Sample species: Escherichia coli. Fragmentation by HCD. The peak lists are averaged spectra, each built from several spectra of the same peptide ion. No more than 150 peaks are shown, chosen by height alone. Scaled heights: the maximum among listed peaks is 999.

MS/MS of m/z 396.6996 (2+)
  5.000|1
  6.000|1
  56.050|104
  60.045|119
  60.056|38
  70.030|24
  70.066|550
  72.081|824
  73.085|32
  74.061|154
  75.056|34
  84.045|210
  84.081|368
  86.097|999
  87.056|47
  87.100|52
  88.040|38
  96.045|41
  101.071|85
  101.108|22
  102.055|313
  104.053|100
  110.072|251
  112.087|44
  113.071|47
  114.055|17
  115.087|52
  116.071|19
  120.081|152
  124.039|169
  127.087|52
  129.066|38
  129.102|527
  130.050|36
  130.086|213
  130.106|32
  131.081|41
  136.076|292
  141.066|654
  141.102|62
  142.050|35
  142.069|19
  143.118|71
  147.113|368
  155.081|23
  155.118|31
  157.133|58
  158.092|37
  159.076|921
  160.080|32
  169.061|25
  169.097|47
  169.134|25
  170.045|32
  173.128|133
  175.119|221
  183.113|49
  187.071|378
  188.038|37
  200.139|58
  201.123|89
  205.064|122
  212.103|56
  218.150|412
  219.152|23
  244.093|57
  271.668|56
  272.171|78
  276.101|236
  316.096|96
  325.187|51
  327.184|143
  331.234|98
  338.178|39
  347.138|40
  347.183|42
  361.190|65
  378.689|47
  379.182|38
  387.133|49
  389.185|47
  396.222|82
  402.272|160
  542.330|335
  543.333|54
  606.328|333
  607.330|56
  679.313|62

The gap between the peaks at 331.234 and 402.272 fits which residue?
The two peaks differ by 71.038; this matches alanine (A), residue mass 71.037.

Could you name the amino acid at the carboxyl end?
The residue is lysine (K).

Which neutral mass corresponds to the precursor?
The expression (m/z − 1.00728) × 2 evaluates to 791.385 Da.

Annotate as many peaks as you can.
y1 (147.113) | y2 (218.150) | y3 (331.234) | y4 (402.272) | y6 (606.328) | b2 (187.071) | b3 (244.093) | y1-18 (129.102) | y1-17 (130.086) | y2-18 (200.139) | y2-17 (201.123) | y6-64 (542.330) | b2-18 (169.061) | a2 (159.076) | int(GM[+15.9949]A) (276.101) | int(GM[+15.9949]AI) (389.185) | imm E-18 (84.045) | imm K-17 (84.081) | imm L/I (86.097) | imm K (101.108) | imm E (102.055) | imm M (104.053) | imm L/I iso1 (87.100) | y1-18 iso1 (130.106) | a2 iso1 (160.080) | y2 iso1 (219.152) | y6-64 iso1 (543.333) | y6 iso1 (607.330)

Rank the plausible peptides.
GEGM[+15.9949]AIAK
Est. probability: 99%

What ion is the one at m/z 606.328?
That's y6 at m/z 606.328, in other words the last 6 residues (GMAIAK), charge 1+.

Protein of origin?
Ketol-acid reductoisomerase (NADP(+)) (ilvC, P05793), residues 185 to 192.

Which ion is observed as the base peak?
At m/z 86.097 the ion is imm L/I, which denotes the immonium ion of leucine or isoleucine.